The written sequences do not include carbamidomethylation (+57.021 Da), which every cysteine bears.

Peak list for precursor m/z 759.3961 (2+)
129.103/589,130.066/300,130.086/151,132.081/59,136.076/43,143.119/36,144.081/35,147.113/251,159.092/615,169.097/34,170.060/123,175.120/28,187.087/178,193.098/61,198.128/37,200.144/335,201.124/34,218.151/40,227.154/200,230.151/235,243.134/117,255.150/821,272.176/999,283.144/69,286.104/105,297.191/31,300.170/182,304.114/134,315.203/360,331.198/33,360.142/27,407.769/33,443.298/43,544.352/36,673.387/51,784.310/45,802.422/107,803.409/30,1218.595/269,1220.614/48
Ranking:
  WLSSEIEETKPAK: very high
PTMs: none | Calculated mass: 1516.7773 Da | Cleavages seen: 6 of 12 | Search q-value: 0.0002 | Protein: NADH dehydrogenase [ubiquinone] 1 alpha subcomplex subunit 9, mitochondrial (Ndufa9, Q9DC69) | Residues: 361-373 | Protein's organism: Mus musculus | Neutral mass: 1516.778 Da
Fragment annotation:
129.103,y1-H2O
130.086,y1-NH3
147.113,y1
159.092,Imm-W
169.097,internal PA
201.124,y2-NH3
218.151,y2
230.151,internal TK
243.134,internal EI
272.176,a2
286.104,internal SSE-H2O
297.191,y3-H2O
300.170,b2
304.114,internal SSE
315.203,y3
360.142,internal EET
443.298,y4
673.387,y6

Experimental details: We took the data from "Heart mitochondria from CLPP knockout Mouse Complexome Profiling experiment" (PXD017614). Organism: Mus musculus. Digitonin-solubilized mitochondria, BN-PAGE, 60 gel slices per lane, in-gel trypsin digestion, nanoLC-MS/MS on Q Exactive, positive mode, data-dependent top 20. Digest: trypsin. MS instrument: Q Exactive. Processing: isotope clusters collapsed and converted to charge 1; other peaks left as measured.